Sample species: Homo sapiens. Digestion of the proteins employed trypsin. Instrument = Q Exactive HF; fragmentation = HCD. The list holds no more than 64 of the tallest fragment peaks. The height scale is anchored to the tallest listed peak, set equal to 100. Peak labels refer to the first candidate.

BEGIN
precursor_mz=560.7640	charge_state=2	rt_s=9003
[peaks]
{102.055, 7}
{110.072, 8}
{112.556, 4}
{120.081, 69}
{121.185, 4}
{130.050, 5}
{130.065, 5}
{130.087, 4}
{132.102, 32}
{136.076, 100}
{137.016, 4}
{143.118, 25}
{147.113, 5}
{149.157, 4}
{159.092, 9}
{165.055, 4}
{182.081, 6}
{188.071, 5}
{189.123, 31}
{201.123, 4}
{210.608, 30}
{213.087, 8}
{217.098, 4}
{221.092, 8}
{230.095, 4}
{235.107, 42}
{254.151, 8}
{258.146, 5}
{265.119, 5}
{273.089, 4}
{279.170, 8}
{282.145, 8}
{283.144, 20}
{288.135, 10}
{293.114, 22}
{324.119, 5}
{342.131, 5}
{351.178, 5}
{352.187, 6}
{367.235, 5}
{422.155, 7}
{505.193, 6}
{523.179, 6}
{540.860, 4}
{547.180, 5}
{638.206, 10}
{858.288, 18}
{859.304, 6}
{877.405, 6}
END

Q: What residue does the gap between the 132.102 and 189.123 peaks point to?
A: The gap is 57.021, which matches glycine (G), residue mass 57.021.

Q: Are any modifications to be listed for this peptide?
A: No, nothing to report.

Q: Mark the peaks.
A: y1 at 132.10, y2 at 189.12, y3 at 352.19, b2 at 293.11, b3 at 422.16, b4-H2O at 505.19, a2 at 265.12, int. TV at 201.12, int. YG at 221.09, imm E at 102.06, imm F at 120.08, imm Y at 136.08

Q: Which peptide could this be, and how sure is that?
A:
1. YEETVFYGL (prob. 98%)

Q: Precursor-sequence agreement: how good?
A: The calculated value is m/z 560.7635, and the resulting error is +0.9 ppm.